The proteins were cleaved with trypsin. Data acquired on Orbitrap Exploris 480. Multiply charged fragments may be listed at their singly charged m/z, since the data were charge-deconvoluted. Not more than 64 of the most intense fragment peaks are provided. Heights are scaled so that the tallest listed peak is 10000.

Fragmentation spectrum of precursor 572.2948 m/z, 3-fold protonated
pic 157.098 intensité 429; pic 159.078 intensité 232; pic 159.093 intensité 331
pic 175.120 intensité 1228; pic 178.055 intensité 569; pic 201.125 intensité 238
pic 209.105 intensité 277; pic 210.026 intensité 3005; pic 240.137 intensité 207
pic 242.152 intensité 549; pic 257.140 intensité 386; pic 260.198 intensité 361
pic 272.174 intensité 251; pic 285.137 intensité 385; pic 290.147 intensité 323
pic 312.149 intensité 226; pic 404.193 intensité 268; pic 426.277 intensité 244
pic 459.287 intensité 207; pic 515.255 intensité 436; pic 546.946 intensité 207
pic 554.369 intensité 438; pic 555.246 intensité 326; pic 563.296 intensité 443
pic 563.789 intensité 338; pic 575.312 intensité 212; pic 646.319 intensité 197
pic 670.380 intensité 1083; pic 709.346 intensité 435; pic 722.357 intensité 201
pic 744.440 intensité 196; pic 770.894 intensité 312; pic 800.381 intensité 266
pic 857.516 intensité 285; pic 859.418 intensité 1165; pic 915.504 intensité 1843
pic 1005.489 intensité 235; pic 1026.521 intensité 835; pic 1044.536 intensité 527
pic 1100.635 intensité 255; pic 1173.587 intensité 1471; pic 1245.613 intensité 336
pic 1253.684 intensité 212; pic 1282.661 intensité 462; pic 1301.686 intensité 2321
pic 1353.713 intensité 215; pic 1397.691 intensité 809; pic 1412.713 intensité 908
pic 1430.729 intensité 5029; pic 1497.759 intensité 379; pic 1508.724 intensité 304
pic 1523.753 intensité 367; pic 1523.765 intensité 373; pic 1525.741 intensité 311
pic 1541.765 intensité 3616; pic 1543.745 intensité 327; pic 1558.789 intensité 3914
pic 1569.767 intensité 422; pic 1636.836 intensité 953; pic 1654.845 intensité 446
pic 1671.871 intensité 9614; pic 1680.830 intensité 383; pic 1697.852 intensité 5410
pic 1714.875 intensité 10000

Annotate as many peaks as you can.
157.098 = b1, 175.120 = y1, 290.147 = y2, 404.193 = y3, 646.319 = y5, 770.894 = b12 2+, 800.381 = b6, 915.504 = y7, 1173.587 = y9, 1301.686 = y10, 1412.713 = y11-H2O, 1430.729 = y11, 1523.753 = b12-NH3, 1541.765 = y12-NH3, 1558.789 = y12, 1714.875 = prec

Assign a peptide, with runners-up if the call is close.
[Carbamyl]-LQEKEELRELNDR
Chance of being right: 90%